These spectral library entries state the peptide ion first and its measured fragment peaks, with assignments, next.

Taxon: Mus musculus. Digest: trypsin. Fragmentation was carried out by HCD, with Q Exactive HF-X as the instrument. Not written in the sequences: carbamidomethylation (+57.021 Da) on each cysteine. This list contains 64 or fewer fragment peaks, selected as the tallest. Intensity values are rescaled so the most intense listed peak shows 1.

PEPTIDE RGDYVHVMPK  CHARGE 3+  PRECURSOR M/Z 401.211
  102.056 = 0.08
  110.072 = 0.81 immonium H
  115.087 = 0.14
  116.017 = 0.38
  120.081 = 1.00
  127.087 = 0.13
  129.103 = 0.74 y1-H2O
  130.087 = 0.26 y1-NH3
  133.043 = 0.29
  136.076 = 0.86 immonium Y
  143.118 = 0.08
  147.113 = 0.39 y1
  155.082 = 0.10
  157.134 = 0.16
  159.077 = 0.08
  175.119 = 0.18
  185.129 = 0.08
  187.145 = 0.13
  207.113 = 0.78
  209.104 = 0.25
  215.140 = 0.08
  234.145 = 0.31
  235.108 = 0.27
  244.166 = 0.28 y2
  247.148 = 0.16
  263.105 = 0.10
  303.921 = 0.12
  305.183 = 0.29
  306.172 = 0.16 y5^2
  306.652 = 0.16
  308.173 = 0.38
  329.158 = 0.15 b3
  336.167 = 0.15
  338.183 = 0.11
  363.197 = 0.09
  364.678 = 0.62 b6^2
  372.190 = 0.08
  375.208 = 0.12 y3
  379.209 = 0.86
  388.712 = 0.18
  414.212 = 0.38 b7^2
  420.210 = 0.43
  445.255 = 0.13
  458.277 = 0.08
  475.242 = 0.18
  476.230 = 0.14
  479.735 = 0.08 b8^2
  480.771 = 0.08
  485.233 = 0.16
  492.220 = 0.22 b4
  493.290 = 0.18
  545.284 = 0.09
  558.764 = 0.07
  562.306 = 0.07
  563.294 = 0.13 a5
  567.277 = 0.48
  591.290 = 0.37 b5
  612.300 = 0.10
  636.296 = 0.16
  646.328 = 0.10
  675.370 = 0.18
  728.342 = 0.07 b6
  776.416 = 0.28
  889.499 = 0.08
How sure: 99%

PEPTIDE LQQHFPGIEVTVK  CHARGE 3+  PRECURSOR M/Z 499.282
  102.055 = 0.10 immonium E
  104.053 = 0.11
  110.072 = 0.31 immonium H
  120.081 = 0.85 immonium F
  123.117 = 0.15
  129.103 = 0.44 y1-H2O
  130.087 = 0.19 y1-NH3
  131.118 = 0.27
  136.076 = 0.36
  143.118 = 0.09 int(GI-CO)
  147.113 = 0.34 y1
  157.134 = 0.28
  159.092 = 0.11
  171.076 = 0.10
  171.113 = 0.12 int(GI)
  175.120 = 0.08
  185.129 = 0.17
  199.180 = 0.15
  201.123 = 0.10 int(VT)
  216.123 = 0.08
  219.080 = 0.21
  225.123 = 0.11 b2-NH3
  242.150 = 0.23 b2
  246.182 = 0.13 y2
  249.098 = 0.20
  266.125 = 0.12 int(QH)
  284.684 = 0.53
  285.135 = 0.09 int(HF)
  291.193 = 0.09
  298.201 = 0.07
  303.931 = 0.20
  313.675 = 0.10
  336.708 = 0.34
  347.229 = 0.14 y3
  377.158 = 0.12
  391.744 = 1.00
  396.166 = 0.11
  397.209 = 0.07 int(PGIE)
  413.194 = 0.15 int(QHF)
  421.753 = 0.44 y8^2
  446.297 = 0.14 y4
  479.277 = 0.12 a4
  507.270 = 0.27 b4
  524.227 = 0.11
  557.329 = 0.08 y5-H2O
  563.819 = 0.08 y10^2
  572.354 = 0.26
  575.342 = 0.28 y5
  579.316 = 0.10
  618.845 = 0.13 y11-H2O^2
  619.333 = 0.10 y11-NH3^2
  626.339 = 0.08 a5
  654.333 = 0.15 b5
  672.412 = 0.30
  682.871 = 0.15 y12-H2O^2
  683.366 = 0.20 y12-NH3^2
  688.426 = 0.07 y6
  728.443 = 0.30
  745.445 = 0.23 y7
  808.412 = 0.12 b7
  813.422 = 0.23
  842.499 = 0.64 y8
  884.526 = 0.14
  989.567 = 0.14 y9
How sure: 99%

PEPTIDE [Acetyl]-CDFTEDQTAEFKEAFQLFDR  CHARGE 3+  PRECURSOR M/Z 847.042
  116.017 = 0.42
  120.081 = 0.48 immonium F
  129.103 = 0.39
  147.113 = 0.14
  159.092 = 0.27
  175.054 = 0.45 a1
  175.119 = 0.33 y1
  183.149 = 0.23
  203.049 = 1.00 b1
  211.144 = 0.29
  227.066 = 0.47
  235.108 = 0.16 int(DF-CO)
  261.156 = 0.21
  263.103 = 0.13 int(DF)
  284.142 = 0.33
  290.146 = 0.10 y2
  303.915 = 0.41
  303.958 = 0.19
  318.074 = 0.58 b2
  371.172 = 0.15
  397.219 = 0.13
  465.145 = 0.19 b3
  482.200 = 0.11
  558.324 = 0.58
  605.769 = 0.11
  613.298 = 0.10
  650.835 = 0.13 y10^2
  655.301 = 0.12
  661.367 = 0.11
  671.409 = 0.28
  678.361 = 0.14 y5
  690.820 = 0.19
  751.381 = 0.11
  786.437 = 0.21
  790.395 = 0.86
  794.352 = 0.12
  801.400 = 0.11 y13^2
  825.427 = 0.18 y6
  856.420 = 0.10 y14-H2O^2
  856.922 = 0.14 y14-NH3^2
  857.416 = 0.19
  865.436 = 0.12 y14^2
  865.937 = 0.17 y14^2+i
  896.456 = 0.27 y7
  922.942 = 0.20 y15^2
  923.440 = 0.26 y15^2+i
  933.497 = 0.20
  962.037 = 0.15
  978.963 = 0.15 y16-NH3^2
  987.467 = 0.31 y16^2
  1022.456 = 0.21
  1025.499 = 0.26 y8
  1028.979 = 0.13 y17-H2O^2
  1037.984 = 0.63 y17^2
  1080.566 = 0.31
  1111.515 = 0.26 y18^2
  1153.595 = 0.19 y9
  1160.022 = 0.16 y19-H2O^2
  1169.045 = 0.73 y19^2
  1169.533 = 0.80
  1209.612 = 0.13
  1296.642 = 0.49
  1300.655 = 0.12 y10
  1482.715 = 0.26 y12-H2O
How sure: 99%